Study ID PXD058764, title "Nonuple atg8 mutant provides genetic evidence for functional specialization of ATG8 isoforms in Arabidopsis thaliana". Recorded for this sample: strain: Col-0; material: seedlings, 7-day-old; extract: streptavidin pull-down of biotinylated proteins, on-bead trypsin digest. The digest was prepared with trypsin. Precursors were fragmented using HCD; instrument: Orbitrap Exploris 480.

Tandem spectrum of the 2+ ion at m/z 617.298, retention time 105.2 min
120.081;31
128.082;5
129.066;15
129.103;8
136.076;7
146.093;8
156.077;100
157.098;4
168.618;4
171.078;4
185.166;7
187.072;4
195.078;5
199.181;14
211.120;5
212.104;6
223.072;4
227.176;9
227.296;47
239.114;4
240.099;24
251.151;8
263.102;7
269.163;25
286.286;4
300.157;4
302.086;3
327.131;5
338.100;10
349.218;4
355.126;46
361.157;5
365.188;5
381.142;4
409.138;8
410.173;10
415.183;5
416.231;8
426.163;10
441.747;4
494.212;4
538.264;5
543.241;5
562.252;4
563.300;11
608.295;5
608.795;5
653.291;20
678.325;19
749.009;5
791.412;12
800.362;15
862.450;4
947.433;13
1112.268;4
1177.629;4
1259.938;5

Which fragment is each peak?
156.077,y1
355.126,b3-NH3
120.081,F immonium
269.163,y2
240.099,b2-NH3
653.291,b6-H2O
678.325,y5
800.362,b7-H2O
947.433,b8-H2O
791.412,y6
563.300,y4
410.173,internal-DFF
426.163,b4-NH3
251.151,y2-H2O
416.231,y3
263.102,internal-DF
608.795,precursor-H2O++ isotope
608.295,precursor-H2O++
538.264,b5-H2O
415.183,internal-DALD
862.450,y7
300.157,internal-DAL
187.072,internal-DA
239.114,b2-H2O

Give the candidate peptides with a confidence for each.
QQDALDFFLH
Estimated confidence: 99%

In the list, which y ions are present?
y1, y2, y3, y4, y5, y6 and y7.